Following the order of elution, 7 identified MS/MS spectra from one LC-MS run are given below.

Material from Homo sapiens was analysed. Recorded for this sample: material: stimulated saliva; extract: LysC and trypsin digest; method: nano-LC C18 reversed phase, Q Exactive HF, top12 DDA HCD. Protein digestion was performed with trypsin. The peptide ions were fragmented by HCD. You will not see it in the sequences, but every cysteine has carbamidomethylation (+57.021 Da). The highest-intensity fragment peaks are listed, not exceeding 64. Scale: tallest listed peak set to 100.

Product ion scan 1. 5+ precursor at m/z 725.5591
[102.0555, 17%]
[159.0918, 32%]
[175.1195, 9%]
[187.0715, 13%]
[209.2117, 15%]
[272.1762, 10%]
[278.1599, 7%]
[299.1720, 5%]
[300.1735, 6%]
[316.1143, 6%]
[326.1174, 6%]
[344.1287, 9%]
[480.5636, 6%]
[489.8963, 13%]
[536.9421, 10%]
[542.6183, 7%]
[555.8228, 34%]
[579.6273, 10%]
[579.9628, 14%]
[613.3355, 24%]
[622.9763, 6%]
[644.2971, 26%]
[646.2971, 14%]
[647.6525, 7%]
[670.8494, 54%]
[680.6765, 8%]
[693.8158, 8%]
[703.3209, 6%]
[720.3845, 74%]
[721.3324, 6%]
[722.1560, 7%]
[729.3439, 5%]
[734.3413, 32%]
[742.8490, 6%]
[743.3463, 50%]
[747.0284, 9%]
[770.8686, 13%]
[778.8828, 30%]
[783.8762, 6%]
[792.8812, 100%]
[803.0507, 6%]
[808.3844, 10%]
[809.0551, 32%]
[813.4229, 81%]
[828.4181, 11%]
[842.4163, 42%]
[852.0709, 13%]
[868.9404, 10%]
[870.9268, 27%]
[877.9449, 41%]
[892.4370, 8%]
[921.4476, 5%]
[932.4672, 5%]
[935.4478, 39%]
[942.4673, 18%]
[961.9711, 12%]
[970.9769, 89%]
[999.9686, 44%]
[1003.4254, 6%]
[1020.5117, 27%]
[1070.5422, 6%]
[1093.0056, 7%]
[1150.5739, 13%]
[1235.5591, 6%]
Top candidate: RCVTEGQGDRQPTVVGEEWVDDHSRETVILR
Confidence in the match: firm
Ions assigned: 792.8812 [b14++] | 970.9769 [y16++] | 813.4229 [y13++] | 720.3845 [y12++] | 670.8494 [y11++] | 743.3463 [b13++] | 999.9686 [b18++] | 842.4163 [b15++] | 877.9449 [y14++] | 935.4478 [b17++] | 555.8228 [y9++] | 159.0918 [immonium W] | 734.3413 [b13-H2O++] | 870.9268 [b16++] | 1020.5117 [y17++] | 644.2971 [b11++] | 613.3355 [y10++] | 942.4673 [y15++] | 102.0555 [immonium E] | 646.2971 [b5] | 187.0715 [int(EG)] | 961.9711 [y16-H2O++] | 868.9404 [y14-H2O++] | 175.1195 [y1] | 680.6765 [y17+++] | 722.1560 [precursor-NH3^5] | 647.6525 [y16+++] | 542.6183 [y13+++] | 1093.0056 [b19++] | 316.1143 [int(GEE)] | 703.3209 [b6] | 783.8762 [b14-H2O++] | 1003.4254 [b9]

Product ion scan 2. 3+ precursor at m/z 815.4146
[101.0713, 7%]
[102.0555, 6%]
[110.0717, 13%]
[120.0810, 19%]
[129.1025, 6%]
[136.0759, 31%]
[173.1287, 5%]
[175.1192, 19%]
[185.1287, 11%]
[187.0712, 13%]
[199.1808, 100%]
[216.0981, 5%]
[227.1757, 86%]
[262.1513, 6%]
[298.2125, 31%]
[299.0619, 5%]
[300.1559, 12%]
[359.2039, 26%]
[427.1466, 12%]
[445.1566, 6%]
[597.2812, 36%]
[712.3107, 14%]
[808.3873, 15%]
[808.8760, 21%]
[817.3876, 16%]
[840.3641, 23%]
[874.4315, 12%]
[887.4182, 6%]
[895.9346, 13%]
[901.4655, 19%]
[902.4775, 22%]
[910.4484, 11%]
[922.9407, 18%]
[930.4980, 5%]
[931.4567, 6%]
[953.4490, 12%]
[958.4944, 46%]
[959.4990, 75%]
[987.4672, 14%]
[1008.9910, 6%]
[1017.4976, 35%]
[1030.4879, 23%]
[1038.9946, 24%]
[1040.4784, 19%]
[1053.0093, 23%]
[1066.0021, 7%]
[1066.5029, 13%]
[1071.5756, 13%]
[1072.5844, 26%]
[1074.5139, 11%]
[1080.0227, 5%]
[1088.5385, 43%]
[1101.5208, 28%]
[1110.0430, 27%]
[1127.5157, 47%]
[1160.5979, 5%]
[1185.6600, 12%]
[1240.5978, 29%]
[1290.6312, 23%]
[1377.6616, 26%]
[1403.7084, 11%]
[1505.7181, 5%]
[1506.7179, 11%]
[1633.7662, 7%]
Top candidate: LLAASQARQQHLSSLQDYMQR
Confidence in the match: good
Ions assigned: 199.1808 [a2] | 227.1757 [b2] | 1127.5157 [y9] | 597.2812 [y4] | 136.0759 [immonium Y] | 298.2125 [b3] | 1240.5978 [y10] | 1377.6616 [y11] | 840.3641 [y6] | 808.8760 [y13-NH3++] | 1040.4784 [y8] | 175.1192 [y1] | 817.3876 [y13++] | 808.3873 [y13-H2O++] | 712.3107 [y5] | 110.0717 [immonium H] | 953.4490 [y7] | 185.1287 [int(LA)] | 1633.7662 [y13] | 101.0713 [immonium Q] | 1505.7181 [y12] | 216.0981 [int(SQ)]

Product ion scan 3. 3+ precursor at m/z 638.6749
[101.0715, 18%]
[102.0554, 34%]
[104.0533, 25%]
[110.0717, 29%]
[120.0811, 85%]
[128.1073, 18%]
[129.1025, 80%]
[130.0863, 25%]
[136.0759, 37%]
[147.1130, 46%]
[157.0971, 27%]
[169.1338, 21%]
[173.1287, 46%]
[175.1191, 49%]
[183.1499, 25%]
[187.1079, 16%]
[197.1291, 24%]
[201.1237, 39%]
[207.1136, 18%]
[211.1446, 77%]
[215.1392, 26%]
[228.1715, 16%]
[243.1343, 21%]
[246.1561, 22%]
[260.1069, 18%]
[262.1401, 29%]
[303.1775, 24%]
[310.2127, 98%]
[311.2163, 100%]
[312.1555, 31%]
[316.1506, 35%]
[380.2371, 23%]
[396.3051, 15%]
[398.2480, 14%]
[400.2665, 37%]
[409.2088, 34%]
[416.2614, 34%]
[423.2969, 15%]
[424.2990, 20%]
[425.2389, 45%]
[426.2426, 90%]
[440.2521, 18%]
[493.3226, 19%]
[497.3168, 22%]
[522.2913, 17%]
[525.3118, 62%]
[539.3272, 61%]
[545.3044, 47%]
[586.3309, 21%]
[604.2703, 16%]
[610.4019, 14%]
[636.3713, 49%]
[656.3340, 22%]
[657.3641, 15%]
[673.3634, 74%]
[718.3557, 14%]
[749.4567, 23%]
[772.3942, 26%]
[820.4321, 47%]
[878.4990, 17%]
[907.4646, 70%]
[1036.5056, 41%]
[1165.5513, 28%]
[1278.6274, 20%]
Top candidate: KVPDPVLEESFQQ(+0.98)LQR
Confidence in the match: firm
Ions assigned: 310.2127 [int(PVL)] | 120.0811 [immonium F] | 211.1446 [b2-NH3] | 673.3634 [y5] | 907.4646 [y7] | 636.3713 [b6] | 175.1191 [y1] | 545.3044 [y4] | 820.4321 [y6] | 425.2389 [int(DPVL)] | 1036.5056 [y8] | 409.2088 [int(VPDP)] | 102.0554 [immonium E] | 416.2614 [y3] | 312.1555 [int(VPD)] | 1165.5513 [y9] | 303.1775 [y2] | 749.4567 [b7] | 656.3340 [y5-NH3] | 1278.6274 [y10] | 440.2521 [b4] | 101.0715 [immonium Q] | 878.4990 [b8] | 522.2913 [int(PDPVL)] | 228.1715 [b2]

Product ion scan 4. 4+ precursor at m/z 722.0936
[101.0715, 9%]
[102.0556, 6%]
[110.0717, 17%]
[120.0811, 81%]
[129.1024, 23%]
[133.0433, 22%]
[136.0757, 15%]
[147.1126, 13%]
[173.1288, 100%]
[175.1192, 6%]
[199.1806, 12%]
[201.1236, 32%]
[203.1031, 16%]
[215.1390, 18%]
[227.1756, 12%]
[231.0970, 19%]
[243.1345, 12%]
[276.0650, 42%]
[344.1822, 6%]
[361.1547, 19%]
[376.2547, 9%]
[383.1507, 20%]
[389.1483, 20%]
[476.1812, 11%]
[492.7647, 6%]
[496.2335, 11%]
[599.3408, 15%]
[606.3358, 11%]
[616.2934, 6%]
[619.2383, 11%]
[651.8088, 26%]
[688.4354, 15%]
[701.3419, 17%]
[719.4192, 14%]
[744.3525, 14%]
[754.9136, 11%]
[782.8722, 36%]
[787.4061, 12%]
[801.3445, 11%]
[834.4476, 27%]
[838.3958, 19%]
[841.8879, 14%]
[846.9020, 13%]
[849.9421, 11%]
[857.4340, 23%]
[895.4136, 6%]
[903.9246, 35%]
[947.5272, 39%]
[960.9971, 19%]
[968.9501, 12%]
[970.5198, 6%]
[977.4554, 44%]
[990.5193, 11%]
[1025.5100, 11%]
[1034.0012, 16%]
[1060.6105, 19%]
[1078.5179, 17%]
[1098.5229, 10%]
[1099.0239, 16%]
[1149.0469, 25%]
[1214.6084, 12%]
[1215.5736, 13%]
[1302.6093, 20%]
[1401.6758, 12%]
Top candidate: SICDITEIFNQYVSHDCDGAALTKK
Confidence in the match: firm
Ions assigned: 173.1288 [a2] | 120.0811 [immonium F] | 977.4554 [y17++] | 276.0650 [int(CD)] | 782.8722 [y14++] | 903.9246 [y16++] | 201.1236 [b2] | 651.8088 [y12++] | 1149.0469 [y20++] | 129.1024 [y1-H2O] | 133.0433 [immonium C(cam)] | 1302.6093 [y12] | 389.1483 [int(ICD)] | 231.0970 [int(TE)] | 838.3958 [y15-NH3++] | 361.1547 [b3] | 215.1390 [int(IT)] | 110.0717 [immonium H] | 1078.5179 [y10] | 701.3419 [y13++] | 1034.0012 [y18++] | 203.1031 [int(TE-CO)] | 1099.0239 [y19++ M+1] | 688.4354 [y7] | 136.0757 [immonium Y] | 1215.5736 [y11] | 147.1126 [y1] | 846.9020 [y15++] | 1401.6758 [y13] | 243.1345 [int(EI)] | 968.9501 [y17-NH3++] | 476.1812 [b4] | 801.3445 [b7-H2O] | 1098.5229 [y19++] | 101.0715 [immonium Q] | 376.2547 [y3] | 102.0556 [immonium E] | 344.1822 [int(ITE)] | 895.4136 [b15-H2O++]

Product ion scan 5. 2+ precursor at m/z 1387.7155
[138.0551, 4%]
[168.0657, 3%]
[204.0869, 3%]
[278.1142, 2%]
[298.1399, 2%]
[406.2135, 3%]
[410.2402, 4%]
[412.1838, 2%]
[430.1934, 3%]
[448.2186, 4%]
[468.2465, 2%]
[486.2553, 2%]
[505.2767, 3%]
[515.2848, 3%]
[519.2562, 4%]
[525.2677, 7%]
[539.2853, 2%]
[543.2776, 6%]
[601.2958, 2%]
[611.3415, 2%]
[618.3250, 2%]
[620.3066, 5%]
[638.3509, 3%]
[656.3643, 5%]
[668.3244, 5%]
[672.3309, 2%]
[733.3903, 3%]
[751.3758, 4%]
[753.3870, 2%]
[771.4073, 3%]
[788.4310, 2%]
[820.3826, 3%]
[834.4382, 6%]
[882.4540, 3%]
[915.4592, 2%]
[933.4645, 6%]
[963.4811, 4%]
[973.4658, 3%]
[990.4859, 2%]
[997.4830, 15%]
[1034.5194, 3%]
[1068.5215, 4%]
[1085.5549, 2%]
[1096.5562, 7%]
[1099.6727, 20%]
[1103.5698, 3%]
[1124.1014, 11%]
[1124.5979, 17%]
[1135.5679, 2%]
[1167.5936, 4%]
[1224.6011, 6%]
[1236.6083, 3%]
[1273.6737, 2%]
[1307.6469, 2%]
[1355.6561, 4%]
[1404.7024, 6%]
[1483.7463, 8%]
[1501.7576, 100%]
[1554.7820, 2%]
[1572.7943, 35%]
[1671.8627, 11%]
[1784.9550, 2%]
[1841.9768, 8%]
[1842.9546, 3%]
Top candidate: IDSVAGINYGLVAPPATTAETLDVQMK
Confidence in the match: firm
Ions assigned: 1501.7576 [y14] | 1572.7943 [y15] | 1671.8627 [y16] | 1841.9768 [y18] | 1483.7463 [y14-H2O] | 525.2677 [b6-H2O] | 1404.7024 [y13] | 543.2776 [b6] | 834.4382 [y7] | 933.4645 [b9] | 656.3643 [b7] | 620.3066 [y5] | 448.2186 [int(GINY)] | 963.4811 [y8] | 751.3758 [y14++] | 1236.6083 [y11] | 515.2848 [a6] | 1034.5194 [y9] | 638.3509 [b7-H2O] | 733.3903 [y6] | 1103.5698 [b11] | 973.4658 [b10-NH3] | 406.2135 [y3] | 505.2767 [y4] | 1273.6737 [b13] | 990.4859 [b10] | 1135.5679 [y10] | 298.1399 [b3-H2O] | 915.4592 [b9-H2O] | 1784.9550 [y17] | 753.3870 [b8-NH3] | 1307.6469 [y12] | 1085.5549 [b11-H2O] | 486.2553 [b5] | 1554.7820 [y15-H2O] | 468.2465 [b5-H2O] | 539.2853 [int(PPATTA)] | 278.1142 [int(NY)]

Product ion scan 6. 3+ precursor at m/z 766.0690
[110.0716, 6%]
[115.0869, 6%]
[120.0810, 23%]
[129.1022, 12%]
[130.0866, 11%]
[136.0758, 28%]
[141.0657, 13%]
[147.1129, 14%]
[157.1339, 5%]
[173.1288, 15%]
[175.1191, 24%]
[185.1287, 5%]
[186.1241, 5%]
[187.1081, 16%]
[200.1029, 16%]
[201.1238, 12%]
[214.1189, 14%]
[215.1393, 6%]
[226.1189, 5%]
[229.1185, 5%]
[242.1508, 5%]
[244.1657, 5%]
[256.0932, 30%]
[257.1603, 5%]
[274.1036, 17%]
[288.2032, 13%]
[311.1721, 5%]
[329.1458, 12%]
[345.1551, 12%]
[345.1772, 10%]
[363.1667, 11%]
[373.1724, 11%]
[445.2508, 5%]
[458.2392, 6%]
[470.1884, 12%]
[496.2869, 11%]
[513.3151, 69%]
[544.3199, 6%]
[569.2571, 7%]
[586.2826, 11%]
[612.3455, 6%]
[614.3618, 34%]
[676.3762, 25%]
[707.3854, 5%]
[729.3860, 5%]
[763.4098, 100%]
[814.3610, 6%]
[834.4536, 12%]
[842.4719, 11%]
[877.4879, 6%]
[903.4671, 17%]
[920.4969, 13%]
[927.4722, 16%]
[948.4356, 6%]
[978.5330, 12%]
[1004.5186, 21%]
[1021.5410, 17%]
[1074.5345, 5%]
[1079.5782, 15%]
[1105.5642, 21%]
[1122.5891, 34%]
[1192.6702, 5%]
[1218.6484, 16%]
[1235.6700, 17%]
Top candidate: GTDVNVFNTILTTR(+0.98)SYPQLR
Confidence in the match: firm
Ions assigned: 763.4098 [y6] | 513.3151 [y4] | 1122.5891 [y9] | 256.0932 [b3-H2O] | 136.0758 [immonium Y] | 676.3762 [y5] | 175.1191 [y1] | 120.0810 [immonium F] | 1004.5186 [y8-NH3] | 1105.5642 [y9-NH3] | 274.1036 [b3] | 1021.5410 [y8] | 903.4671 [y7-NH3] | 1235.6700 [y10] | 1218.6484 [y10-NH3] | 214.1189 [int(VN)] | 920.4969 [y7] | 288.2032 [y2] | 141.0657 [b2-H2O] | 345.1551 [int(FNT-H2O)] | 470.1884 [b5-NH3] | 329.1458 [int(DVN)] | 496.2869 [y4-NH3] | 586.2826 [b6] | 373.1724 [b4] | 363.1667 [int(FNT)] | 345.1772 [a4] | 569.2571 [b6-NH3] | 215.1393 [int(TI)] | 948.4356 [b9] | 186.1241 [int(VN-CO)] | 226.1189 [int(PQ)] | 242.1508 [int(QL)] | 257.1603 [y4++]

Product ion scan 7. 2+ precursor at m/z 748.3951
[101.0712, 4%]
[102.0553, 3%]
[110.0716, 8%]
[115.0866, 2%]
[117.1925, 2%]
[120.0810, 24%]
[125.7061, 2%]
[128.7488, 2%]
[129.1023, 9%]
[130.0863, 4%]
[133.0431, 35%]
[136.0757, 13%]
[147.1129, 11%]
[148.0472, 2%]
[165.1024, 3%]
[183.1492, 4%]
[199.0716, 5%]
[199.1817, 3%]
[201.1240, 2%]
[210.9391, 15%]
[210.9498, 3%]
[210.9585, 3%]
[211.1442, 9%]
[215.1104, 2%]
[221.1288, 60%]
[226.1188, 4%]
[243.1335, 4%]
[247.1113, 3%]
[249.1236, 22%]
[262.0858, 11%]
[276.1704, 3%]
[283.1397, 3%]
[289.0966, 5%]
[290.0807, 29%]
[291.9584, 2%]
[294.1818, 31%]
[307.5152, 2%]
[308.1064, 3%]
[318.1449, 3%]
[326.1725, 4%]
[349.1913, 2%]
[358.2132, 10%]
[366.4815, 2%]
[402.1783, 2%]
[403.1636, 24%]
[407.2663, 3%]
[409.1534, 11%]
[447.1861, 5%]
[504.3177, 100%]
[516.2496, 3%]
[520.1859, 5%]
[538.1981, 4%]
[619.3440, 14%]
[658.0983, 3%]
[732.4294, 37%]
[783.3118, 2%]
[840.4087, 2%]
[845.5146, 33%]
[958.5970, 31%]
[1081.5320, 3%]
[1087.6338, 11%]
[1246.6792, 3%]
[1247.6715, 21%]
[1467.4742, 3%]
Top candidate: TFCQ(+0.98)LILDPIFK
Confidence in the match: firm
Ions assigned: 504.3177 [y4] | 221.1288 [a2] | 732.4294 [y6] | 133.0431 [immonium C(cam)] | 845.5146 [y7] | 958.5970 [y8] | 294.1818 [y2] | 290.0807 [int(CQ(+0.98))] | 120.0810 [immonium F] | 403.1636 [int(CQ(+0.98)L)] | 249.1236 [b2] | 1247.6715 [y10] | 619.3440 [y5] | 262.0858 [int(CQ(+0.98)-CO)] | 1087.6338 [y9] | 147.1129 [y1] | 409.1534 [b3] | 358.2132 [int(PIF)] | 129.1023 [y1-H2O] | 211.1442 [int(PI)] | 520.1859 [b4-H2O] | 326.1725 [int(LDP)] | 130.0863 [y1-NH3] | 183.1492 [int(PI-CO)] | 243.1335 [int(Q(+0.98)L)] | 538.1981 [b4] | 516.2496 [int(CQ(+0.98)LI)] | 276.1704 [y2-H2O] | 308.1064 [int(FC)] | 407.2663 [y3]